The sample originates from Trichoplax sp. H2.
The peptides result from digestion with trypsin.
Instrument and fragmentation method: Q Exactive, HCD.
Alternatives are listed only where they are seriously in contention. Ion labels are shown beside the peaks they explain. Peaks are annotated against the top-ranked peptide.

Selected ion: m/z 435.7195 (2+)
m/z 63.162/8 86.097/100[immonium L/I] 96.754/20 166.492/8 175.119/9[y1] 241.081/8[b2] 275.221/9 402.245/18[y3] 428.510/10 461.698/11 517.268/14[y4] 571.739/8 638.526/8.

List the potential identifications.
[Gln->pyro-Glu]-QELDNLR
How sure: firm

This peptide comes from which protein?
phosphoenolpyruvate carboxykinase (GTP) (TRIADDRAFT_49773, B3RIR2, Trichoplax adhaerens), residues 596 to 602.